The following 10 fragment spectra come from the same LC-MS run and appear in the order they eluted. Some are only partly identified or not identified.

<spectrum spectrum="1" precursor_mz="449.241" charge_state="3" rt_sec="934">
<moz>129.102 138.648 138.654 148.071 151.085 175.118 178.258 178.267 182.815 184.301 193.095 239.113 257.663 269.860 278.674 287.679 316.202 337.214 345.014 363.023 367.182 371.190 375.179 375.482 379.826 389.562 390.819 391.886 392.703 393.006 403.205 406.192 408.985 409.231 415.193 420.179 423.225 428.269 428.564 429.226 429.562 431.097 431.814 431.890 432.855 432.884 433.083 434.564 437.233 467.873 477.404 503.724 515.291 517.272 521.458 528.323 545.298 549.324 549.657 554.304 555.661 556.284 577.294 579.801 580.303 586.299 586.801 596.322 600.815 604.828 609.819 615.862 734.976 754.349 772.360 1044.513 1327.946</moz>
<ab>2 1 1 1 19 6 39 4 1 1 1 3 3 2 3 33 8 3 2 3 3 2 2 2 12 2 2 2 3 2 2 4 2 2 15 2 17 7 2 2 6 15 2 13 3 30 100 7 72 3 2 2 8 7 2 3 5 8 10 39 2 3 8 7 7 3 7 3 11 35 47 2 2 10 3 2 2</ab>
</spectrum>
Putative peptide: HTYIQESRRR
ID confidence: 60%
Other candidates: something else (40%)
Neutral mass: 1344.701 Da
Identified fragments: 175.118: y1; 239.113: b2; 278.674: y4-H2O++; 287.679: y4++; 371.190: int. IQE; 545.298: y8-H2O++; 554.304: y8++; 577.294: b9-H2O++; 586.299: b9++; 604.828: y9++; 754.349: b6-H2O; 772.360: b6

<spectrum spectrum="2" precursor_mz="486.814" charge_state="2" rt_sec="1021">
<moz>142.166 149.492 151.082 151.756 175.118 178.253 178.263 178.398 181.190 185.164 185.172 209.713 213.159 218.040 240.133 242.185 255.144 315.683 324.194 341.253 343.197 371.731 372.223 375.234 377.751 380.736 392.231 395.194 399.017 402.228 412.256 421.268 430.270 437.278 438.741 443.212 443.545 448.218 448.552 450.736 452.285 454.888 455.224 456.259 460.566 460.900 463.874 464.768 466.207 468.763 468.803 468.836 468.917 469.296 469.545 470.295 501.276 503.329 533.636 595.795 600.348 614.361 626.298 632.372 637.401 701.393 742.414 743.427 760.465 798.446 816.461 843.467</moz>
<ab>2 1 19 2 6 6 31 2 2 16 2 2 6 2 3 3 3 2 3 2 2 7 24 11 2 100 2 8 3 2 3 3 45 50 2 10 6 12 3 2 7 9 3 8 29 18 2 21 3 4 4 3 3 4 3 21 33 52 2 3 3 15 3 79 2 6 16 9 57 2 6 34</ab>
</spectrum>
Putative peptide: unidentified
Neutral mass: 971.613 Da

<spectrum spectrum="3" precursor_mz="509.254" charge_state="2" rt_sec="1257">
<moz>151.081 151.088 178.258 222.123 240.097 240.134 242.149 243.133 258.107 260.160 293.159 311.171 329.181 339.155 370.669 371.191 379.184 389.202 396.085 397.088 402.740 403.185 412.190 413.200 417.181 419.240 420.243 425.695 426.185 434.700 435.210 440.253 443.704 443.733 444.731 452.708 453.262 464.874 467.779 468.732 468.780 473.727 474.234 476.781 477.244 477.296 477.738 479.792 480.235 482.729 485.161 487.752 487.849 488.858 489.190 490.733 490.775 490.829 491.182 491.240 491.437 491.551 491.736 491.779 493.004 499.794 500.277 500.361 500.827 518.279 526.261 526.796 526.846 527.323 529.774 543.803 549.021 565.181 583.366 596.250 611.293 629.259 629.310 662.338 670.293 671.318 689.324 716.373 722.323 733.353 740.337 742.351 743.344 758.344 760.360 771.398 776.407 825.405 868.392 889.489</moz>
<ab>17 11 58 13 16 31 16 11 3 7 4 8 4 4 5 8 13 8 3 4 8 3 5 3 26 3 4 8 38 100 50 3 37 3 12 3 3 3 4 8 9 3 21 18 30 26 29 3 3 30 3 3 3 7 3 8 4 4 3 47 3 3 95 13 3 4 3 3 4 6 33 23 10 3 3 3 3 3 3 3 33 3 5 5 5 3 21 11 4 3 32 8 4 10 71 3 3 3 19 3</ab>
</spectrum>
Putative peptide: EKAYHEQL
ID confidence: 99%
Other candidates: none close
Monoisotopic mass: 1016.4927 Da | Neutral mass: 1016.493 Da
Identified fragments: 240.134: b2-H2O; 242.149: y2-H2O; 243.133: y2-NH3; 260.160: y2; 311.171: b3-H2O; 329.181: b3; 370.669: b6-H2O++; 371.191: y3-H2O; 389.202: y3; 434.700: b7-H2O++; 443.704: b7++; 444.731: y7++; 474.234: b4-H2O; 526.261: y4; 611.293: b5-H2O; 671.318: y5-H2O; 689.324: y5; 740.337: b6-H2O; 742.351: y6-H2O; 758.344: b6; 760.360: y6; 868.392: b7-H2O

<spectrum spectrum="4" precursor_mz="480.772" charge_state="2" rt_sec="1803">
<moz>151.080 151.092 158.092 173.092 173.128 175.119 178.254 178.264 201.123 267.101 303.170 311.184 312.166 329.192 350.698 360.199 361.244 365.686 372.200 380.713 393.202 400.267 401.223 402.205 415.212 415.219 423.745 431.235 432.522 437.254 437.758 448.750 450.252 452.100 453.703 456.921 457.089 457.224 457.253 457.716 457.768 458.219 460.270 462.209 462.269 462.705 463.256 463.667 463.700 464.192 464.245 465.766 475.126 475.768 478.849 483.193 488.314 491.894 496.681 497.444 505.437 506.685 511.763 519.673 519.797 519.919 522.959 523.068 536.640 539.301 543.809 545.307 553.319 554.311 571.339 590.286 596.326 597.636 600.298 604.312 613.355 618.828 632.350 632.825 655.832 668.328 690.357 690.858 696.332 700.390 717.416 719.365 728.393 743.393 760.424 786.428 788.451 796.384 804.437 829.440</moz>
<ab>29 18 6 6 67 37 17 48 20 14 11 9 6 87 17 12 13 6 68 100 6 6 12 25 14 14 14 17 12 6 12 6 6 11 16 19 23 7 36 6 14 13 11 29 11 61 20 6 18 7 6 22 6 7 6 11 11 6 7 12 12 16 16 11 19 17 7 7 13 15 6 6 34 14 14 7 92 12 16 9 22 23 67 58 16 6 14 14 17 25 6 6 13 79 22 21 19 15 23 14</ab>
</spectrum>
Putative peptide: TAAQEVKTL
ID confidence: 70%
Other candidates: SIQVDGKTI (5%); something else (25%)
More than one peptide fits the precursor and some of the fragments.
Neutral mass: 959.529 Da
Identified fragments (top candidate): 173.092: b2; 350.698: y6-NH3++; 361.244: y3; 571.339: y5-H2O; 600.298: b6; 700.390: y6-NH3; 717.416: y6; 728.393: b7; 788.451: y7; 829.440: b8

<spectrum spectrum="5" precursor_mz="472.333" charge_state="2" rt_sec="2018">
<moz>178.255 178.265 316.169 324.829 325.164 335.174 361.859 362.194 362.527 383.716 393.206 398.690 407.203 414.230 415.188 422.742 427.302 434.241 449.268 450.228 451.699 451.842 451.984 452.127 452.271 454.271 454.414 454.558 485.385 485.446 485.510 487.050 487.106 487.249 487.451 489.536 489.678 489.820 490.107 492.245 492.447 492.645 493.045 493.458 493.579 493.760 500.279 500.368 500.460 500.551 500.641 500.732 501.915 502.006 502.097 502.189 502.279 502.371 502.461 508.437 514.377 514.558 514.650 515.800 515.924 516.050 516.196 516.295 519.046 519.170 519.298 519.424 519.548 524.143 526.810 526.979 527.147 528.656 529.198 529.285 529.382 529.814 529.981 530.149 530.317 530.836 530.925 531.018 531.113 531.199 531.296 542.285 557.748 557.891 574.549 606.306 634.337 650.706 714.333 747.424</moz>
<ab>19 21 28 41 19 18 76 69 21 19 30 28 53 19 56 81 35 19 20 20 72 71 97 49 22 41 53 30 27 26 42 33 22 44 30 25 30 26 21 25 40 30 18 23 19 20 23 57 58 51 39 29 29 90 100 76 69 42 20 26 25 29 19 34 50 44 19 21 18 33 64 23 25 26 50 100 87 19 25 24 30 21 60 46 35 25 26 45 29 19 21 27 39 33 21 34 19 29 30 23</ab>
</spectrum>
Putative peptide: no peptide assigned
Neutral mass: 942.651 Da

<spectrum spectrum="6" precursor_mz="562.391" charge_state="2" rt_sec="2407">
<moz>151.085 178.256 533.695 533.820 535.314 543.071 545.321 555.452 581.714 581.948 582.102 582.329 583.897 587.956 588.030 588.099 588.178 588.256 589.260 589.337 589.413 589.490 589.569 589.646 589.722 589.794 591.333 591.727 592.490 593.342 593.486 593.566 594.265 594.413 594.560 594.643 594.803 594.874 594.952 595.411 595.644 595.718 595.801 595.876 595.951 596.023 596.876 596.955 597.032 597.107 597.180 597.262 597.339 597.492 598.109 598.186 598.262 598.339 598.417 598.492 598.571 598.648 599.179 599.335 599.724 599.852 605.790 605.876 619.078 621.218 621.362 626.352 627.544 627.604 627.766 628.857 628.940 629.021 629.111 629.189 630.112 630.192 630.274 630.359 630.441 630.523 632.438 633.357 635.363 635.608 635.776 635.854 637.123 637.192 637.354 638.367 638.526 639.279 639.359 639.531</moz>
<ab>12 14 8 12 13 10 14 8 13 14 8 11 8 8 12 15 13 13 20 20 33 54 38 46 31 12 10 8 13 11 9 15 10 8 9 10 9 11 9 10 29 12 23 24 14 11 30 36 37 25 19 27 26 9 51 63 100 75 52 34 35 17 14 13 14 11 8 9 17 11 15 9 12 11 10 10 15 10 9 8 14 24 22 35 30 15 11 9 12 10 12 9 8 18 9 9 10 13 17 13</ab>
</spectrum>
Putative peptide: unassigned
Neutral mass: 1122.767 Da

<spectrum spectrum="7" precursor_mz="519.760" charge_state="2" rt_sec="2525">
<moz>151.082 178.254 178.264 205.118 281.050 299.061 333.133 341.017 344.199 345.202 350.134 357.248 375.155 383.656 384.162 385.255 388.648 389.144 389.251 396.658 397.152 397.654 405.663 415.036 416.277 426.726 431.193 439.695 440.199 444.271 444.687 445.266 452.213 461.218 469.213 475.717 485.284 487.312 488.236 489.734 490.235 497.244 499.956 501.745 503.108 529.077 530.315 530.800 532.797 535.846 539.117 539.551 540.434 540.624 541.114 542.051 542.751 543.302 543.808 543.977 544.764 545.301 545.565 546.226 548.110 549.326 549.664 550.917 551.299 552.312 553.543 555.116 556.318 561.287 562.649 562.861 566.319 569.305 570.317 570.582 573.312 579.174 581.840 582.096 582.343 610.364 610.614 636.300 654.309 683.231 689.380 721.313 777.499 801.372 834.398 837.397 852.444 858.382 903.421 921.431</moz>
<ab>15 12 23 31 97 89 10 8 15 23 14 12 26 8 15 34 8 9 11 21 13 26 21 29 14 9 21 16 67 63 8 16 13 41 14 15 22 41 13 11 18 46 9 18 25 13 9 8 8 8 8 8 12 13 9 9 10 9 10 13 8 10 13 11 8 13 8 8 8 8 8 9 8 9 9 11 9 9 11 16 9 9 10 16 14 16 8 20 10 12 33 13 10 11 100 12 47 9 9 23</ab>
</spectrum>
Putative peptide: DAYKDQISV
ID confidence: 95%
Other candidates: none close
Monoisotopic mass: 1037.5029 Da | Neutral mass: 1037.505 Da
Identified fragments: 205.118: y2; 350.134: b3; 426.726: y7++; 452.213: b8-H2O++; 461.218: b8++; 561.287: y5; 689.380: y6; 721.313: b6; 834.398: b7; 852.444: y7; 903.421: b8-H2O; 921.431: b8

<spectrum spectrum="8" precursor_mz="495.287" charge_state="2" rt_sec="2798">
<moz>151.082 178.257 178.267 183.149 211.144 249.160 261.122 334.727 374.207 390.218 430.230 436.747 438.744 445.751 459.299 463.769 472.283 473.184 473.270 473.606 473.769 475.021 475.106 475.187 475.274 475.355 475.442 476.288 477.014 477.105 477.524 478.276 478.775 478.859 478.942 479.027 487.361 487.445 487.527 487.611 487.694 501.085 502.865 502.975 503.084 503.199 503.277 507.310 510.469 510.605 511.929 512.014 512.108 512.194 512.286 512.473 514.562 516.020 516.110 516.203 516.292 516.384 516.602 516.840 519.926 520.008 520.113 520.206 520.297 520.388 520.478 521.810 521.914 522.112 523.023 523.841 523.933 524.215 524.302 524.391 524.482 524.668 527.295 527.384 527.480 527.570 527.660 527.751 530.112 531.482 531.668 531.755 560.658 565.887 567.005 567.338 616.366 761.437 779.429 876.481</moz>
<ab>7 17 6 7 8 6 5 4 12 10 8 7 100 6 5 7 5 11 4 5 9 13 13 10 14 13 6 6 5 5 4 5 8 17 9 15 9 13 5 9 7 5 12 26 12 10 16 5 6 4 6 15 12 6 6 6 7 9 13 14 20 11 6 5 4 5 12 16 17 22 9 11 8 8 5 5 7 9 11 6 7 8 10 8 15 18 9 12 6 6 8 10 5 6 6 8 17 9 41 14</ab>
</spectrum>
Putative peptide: LPYIKQEV
ID confidence: 90%
Other candidates: none close
Monoisotopic mass: 988.5593 Da | Neutral mass: 988.559 Da
Identified fragments: 183.149: a2; 211.144: b2; 374.207: b3; 390.218: y6++; 430.230: y7-NH3++; 436.747: b7++; 438.744: y7++; 503.277: y4; 616.366: y5; 779.429: y6; 876.481: y7

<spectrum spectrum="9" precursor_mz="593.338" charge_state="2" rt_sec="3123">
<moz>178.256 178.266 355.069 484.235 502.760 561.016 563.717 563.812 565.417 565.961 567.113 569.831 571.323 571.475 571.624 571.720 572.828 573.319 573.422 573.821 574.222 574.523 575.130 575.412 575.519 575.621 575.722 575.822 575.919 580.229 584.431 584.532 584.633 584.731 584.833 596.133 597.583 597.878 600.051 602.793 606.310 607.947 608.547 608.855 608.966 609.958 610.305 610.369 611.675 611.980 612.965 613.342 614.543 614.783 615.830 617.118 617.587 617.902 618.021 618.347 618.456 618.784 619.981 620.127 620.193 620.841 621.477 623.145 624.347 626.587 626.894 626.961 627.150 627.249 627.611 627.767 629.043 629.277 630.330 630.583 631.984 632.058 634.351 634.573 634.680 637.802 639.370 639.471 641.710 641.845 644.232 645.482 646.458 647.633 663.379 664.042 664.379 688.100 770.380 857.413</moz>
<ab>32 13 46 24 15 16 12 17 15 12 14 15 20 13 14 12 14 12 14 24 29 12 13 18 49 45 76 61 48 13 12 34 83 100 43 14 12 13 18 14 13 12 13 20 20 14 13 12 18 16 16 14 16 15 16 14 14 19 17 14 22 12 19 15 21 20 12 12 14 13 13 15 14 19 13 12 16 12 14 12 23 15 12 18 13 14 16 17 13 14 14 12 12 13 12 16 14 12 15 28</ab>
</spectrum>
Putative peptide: none found
Neutral mass: 1184.661 Da

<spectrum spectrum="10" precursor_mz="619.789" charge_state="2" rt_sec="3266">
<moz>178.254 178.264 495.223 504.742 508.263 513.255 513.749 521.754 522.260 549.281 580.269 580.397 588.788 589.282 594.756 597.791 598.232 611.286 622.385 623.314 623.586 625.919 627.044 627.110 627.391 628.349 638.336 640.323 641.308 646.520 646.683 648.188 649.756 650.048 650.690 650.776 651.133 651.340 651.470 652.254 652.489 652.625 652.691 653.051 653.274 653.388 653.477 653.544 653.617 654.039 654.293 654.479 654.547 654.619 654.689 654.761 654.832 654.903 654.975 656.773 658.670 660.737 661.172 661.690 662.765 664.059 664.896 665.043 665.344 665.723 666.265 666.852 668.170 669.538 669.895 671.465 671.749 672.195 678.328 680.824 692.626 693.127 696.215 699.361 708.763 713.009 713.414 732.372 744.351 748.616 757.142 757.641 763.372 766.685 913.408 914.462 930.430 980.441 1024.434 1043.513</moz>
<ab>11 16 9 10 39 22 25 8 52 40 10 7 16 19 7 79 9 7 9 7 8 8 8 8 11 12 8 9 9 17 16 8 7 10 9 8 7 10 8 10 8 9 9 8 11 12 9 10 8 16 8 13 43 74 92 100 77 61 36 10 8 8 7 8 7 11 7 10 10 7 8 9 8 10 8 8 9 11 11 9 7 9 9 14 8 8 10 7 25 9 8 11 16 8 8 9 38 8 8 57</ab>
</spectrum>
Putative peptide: unknown
Neutral mass: 1237.563 Da

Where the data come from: Sample species: Homo sapiens. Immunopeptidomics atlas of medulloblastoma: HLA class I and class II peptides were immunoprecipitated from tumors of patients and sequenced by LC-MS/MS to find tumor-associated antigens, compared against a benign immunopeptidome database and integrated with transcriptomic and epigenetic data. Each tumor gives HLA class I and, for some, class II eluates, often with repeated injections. Recorded for this sample: material: brain tumor tissue; clinical group: medulloblastoma; extract: HLA class I immunoprecipitation (W6/32). No enzymatic digestion preceded the measurement of these peptides. Spectra from Orbitrap Fusion Lumos, fragmentation method CID.